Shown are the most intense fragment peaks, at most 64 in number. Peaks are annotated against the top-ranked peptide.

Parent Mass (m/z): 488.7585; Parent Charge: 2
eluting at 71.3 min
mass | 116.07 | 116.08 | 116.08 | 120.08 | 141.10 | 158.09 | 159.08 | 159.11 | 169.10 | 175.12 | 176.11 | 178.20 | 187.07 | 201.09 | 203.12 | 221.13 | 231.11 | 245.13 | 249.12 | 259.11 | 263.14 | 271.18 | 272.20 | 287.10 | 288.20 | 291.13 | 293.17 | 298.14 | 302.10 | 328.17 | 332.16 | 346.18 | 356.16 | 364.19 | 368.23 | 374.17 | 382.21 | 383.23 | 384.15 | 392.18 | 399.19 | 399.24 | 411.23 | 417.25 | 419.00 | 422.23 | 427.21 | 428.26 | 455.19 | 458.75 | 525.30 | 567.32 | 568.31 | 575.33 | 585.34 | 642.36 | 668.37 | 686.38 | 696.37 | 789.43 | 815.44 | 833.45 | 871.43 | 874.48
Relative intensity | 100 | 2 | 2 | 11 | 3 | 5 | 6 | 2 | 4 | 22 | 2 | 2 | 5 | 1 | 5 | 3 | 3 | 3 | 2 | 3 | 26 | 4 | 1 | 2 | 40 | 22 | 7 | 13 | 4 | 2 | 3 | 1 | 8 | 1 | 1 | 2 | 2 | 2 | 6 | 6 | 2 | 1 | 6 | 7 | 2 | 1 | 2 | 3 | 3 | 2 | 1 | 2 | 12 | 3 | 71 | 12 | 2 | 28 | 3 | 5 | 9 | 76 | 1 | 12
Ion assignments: [(116.07, "a1"), (120.08, "imm F"), (141.10, "internal PA-CO"), (158.09, "y1-NH3"), (169.10, "internal PA"), (175.12, "y1"), (201.09, "internal AE"), (221.13, "internal FT-CO"), (231.11, "internal FT-H2O"), (249.12, "internal FT"), (263.14, "a2"), (271.18, "y2-NH3"), (288.20, "y2"), (291.13, "b2"), (293.17, "y5++"), (298.14, "internal PAE"), (328.17, "internal FTP-H2O"), (346.18, "internal FTP"), (364.19, "a3"), (374.17, "b3-H2O"), (392.18, "b3"), (399.19, "internal TPAE"), (399.24, "y3-H2O"), (417.25, "y3"), (567.32, "y5-H2O"), (568.31, "y5-NH3"), (585.34, "y5"), (668.37, "y6-H2O"), (686.38, "y6"), (815.44, "y7-H2O"), (833.45, "y7")]
Call: [+28.0313]-DFTPAELR (prob. 0.90)
Modified residues: dimethylation on the N-terminus | Chemical formula: C44H69N11O14 | Backbone bonds with an ion: 6 of 7 | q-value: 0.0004 | Protein: Membrane-associated progesterone receptor component 1 (Pgrmc1, O55022) | Location: 72-79 | Residues whose order the peaks leave open: P4-A5

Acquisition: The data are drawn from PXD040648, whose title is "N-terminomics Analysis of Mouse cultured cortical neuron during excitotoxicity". Organism of origin: Mus musculus. Sample conditions: strain: C57BL/6; material: primary cortical neurons (embryonic, 7 days in vitro); medium: neurobasal medium with B27; extract: N-terminal peptide enrichment (TAILS); fraction: fraction 1. The proteins underwent trypsin digestion. Setup: LTQ Orbitrap, HCD.